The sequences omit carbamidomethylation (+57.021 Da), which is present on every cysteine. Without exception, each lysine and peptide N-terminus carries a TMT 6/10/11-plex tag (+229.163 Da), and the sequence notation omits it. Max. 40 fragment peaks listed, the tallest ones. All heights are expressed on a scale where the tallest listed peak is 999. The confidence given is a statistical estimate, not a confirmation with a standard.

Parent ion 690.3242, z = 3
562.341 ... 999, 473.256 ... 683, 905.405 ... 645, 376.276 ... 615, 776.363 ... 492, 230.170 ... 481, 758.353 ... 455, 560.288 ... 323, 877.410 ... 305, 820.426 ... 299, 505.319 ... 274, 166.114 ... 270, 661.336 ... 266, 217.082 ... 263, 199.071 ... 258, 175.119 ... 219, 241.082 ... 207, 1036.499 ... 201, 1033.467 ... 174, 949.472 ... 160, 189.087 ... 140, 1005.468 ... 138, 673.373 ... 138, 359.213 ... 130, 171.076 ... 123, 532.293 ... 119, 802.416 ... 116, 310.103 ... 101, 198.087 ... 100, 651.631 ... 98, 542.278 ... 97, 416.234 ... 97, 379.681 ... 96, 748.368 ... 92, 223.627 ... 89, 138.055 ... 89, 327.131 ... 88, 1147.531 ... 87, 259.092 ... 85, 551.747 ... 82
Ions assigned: internal SE-CO at 189.087, internal SE-H2O at 199.071, internal SE at 217.082, whole tag at 230.170, internal EE-H2O at 241.082, internal EE at 259.092, y1 at 376.276, b2 at 416.234, b3 at 473.256, y2 at 505.319, a4 at 532.293, b4-H2O at 542.278, b4 at 560.288, y3 at 562.341, y4-H2O at 673.373, a6 at 748.368, b6-H2O at 758.353, b6 at 776.363, y5-H2O at 802.416, y5 at 820.426, a7 at 877.410, b7 at 905.405, y6 at 949.472, a8 at 1005.468, b8 at 1033.467, y7 at 1036.499, y8-NH3 at 1147.531
Putative peptide: GEGSESEQSEEEGEK
Reliability: very strong, 99%
Chemical formula: C77[13C]8H135N19[15N]2O38
Monoisotopic mass: 2067.9486 Da
Explained intensity: 82%
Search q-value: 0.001
Protein match: AP-3 complex subunit beta (Ap3b2, A0ABK0LE23)
Protein's organism: Rattus norvegicus
Measured neutral mass: 2067.951 Da
Order taken from the database: G1-E2, E5-S6

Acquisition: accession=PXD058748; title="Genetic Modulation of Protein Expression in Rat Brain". organism=Rattus norvegicus. Recorded for this sample: material: whole brain. Digest: trypsin. The peptide ions were fragmented by HCD; the mass spectrometer was Orbitrap Fusion.